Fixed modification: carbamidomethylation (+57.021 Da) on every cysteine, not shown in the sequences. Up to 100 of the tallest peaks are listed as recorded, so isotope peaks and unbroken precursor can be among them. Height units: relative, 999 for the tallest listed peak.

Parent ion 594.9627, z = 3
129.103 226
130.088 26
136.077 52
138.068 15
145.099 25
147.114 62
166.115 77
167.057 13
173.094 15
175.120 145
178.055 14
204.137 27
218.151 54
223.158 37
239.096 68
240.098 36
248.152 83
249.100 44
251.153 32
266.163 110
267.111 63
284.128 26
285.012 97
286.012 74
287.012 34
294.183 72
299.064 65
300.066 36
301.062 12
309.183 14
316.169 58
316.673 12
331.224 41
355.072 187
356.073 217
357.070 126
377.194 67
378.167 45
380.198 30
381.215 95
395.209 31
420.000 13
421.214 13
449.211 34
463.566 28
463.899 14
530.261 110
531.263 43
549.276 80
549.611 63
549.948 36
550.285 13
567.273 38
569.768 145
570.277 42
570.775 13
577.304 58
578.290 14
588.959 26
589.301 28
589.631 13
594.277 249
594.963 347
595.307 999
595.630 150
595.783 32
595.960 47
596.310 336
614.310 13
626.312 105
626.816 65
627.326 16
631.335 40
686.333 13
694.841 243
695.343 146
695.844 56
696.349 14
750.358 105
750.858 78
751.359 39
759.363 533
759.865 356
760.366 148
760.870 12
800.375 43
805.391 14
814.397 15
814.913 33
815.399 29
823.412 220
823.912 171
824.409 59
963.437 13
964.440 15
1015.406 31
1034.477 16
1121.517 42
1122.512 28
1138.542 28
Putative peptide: HKEHISAYGEGNERR (99%)
Molecular formula: C74H115N27O25
Share of listed intensity explained: 51%
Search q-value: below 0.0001
Neutral mass: 1781.866 Da
Order not fixed by the main ion series: S6-E10, G11-E13
Peak annotations: imm(Y) (136.077), y2^2 (166.115), y1 (175.120), int HI-28 (223.158), b2-18 (248.152), int EH-18 (249.100), int HI (251.153), b2 (266.163), int EH (267.111), y5^2 (316.169), y5^2 iso1 (316.673), y2 (331.224), b3-18 (377.194), int EHI (380.198), b3 (395.209), y12^3 (463.566), y12^3 iso1 (463.899), y14^3 (549.276), y14^3 iso1 (549.611), y14^3 iso2 (549.948), y14^3 iso3 (550.285), y10^2 (569.768), precursor-18^3 (588.959), precursor^3 (594.963), y5-17 (614.310), y11^2 (626.312), y11^2 iso1 (626.816), y5 (631.335), y12-17^2 (686.333), y12^2 (694.841), y12^2 iso1 (695.343), y12^2 iso2 (695.844), y12^2 iso3 (696.349), y13-18^2 (750.358), y13-18^2 iso1 (750.858), y13-18^2 iso2 (751.359), y13^2 (759.363), y13^2 iso1 (759.865), y13^2 iso2 (760.366), y13^2 iso3 (760.870), y7-17 (800.375), y14-18^2 (814.397), y14^2 (823.412), y14^2 iso1 (823.912), y14^2 iso2 (824.409), y8-17 (963.437), y8-17 iso1 (964.440), y9-17 (1034.477), y10-17 (1121.517), y10-17 iso1 (1122.512), y10 (1138.542)

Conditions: Sample origin: Arabidopsis thaliana. enzyme=trypsin. Run on Q Exactive.